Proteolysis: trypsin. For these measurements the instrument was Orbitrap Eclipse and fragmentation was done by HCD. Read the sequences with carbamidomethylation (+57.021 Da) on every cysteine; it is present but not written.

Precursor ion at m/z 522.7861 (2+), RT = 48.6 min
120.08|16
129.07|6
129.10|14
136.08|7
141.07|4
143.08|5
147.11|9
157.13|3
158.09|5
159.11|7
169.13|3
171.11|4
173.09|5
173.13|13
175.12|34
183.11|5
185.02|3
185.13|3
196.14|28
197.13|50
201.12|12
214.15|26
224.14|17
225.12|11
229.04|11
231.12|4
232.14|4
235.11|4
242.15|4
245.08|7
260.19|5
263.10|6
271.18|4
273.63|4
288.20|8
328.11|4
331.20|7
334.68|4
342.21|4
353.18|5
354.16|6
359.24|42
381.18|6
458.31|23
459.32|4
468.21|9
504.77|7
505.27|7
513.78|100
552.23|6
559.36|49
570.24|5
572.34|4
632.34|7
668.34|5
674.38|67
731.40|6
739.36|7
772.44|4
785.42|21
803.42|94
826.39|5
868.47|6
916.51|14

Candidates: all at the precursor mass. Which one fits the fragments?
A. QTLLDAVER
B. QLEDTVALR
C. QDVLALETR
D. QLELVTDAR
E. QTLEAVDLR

Best fit: B

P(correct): 99%
Peak annotations: int AL-CO (157.13), y1-NH3+ (158.09), int VA (171.11), int TV-CO (173.13), y1+ (175.12), int TV-H2O (183.11), int AL (185.13), int TV (201.12), a2+ (214.15), b2-H2O+ (224.14), b2-NH3+ (225.12), b2+ (242.15), int ED (245.08), y2-NH3+ (271.18), y2+ (288.20), y3-NH3+ (342.21), b3-H2O+ (353.18), b3-NH3+ (354.16), y3+ (359.24), y4+ (458.31), b4-H2O+ (468.21), prec-H2O++ (513.78), y5+ (559.36), b5-NH3+ (570.24), y6+ (674.38), b7-H2O+ (739.36), y7-H2O+ (785.42), y7+ (803.42), y8+ (916.51)